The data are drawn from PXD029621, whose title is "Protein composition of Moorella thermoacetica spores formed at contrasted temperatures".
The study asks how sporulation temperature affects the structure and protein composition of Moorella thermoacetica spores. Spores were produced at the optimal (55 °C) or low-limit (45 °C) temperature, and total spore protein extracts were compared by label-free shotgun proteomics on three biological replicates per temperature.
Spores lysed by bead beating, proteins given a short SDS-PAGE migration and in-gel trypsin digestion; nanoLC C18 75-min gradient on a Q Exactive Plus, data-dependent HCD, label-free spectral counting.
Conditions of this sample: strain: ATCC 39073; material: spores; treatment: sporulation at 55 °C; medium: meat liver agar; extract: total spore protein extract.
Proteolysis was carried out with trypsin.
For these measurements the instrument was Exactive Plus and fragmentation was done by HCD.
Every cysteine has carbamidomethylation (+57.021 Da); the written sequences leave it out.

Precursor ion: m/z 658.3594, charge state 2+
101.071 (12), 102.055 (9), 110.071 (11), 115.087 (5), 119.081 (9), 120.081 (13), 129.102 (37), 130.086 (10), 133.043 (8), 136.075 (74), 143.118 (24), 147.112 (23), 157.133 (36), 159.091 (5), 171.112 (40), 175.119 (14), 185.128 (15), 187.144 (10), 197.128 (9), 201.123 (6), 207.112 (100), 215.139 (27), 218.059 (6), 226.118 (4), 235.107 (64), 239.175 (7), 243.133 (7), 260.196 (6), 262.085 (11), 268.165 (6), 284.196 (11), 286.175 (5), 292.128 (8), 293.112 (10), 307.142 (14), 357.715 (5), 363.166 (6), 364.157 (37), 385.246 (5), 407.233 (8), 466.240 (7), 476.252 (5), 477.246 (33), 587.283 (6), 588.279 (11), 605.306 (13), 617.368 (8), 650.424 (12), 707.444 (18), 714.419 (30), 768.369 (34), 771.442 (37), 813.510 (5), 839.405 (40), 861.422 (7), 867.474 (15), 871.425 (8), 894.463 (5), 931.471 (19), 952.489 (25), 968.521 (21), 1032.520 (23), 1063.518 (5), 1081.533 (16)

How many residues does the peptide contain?
The peptide has 12 residues.

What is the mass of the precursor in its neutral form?
From (m/z − 1.00728) × 2 we get 1314.704 Da.

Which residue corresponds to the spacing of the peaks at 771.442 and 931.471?
Delta = 160.029; match: cysteine (C) with carbamidomethylation (residue mass 160.031).

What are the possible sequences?
VAITCGPPIM(ox)IK - 99%

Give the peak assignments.
y1 (147.112) | y2 (260.196) | y3 (407.233) | y5 (617.368) | y6 (714.419) | y6 2+ (357.715) | y7 (771.442) | y8 (931.471) | y8 2+ (466.240) | y9 (1032.520) | b2 (171.112) | b3 (284.196) | b4 (385.246) | y1-H2O (129.102) | y1-NH3 (130.086) | y6-CH4SO (650.424) | y7-CH4SO (707.444) | y8-CH4SO (867.474) | y9-CH4SO (968.521) | a2 (143.118) | AIT-H2O internal (268.165) | AIT internal (286.175) | imm. C(cam) (133.043)
Probable second peptide in the scan: AYELAYQLGCK (2+), giving b2 (235.107) | y2 (307.142) | y4 (477.246) | y5 (605.306) | y6 (768.369) | y7 (839.405) | y8 (952.489) | y9 (1081.533)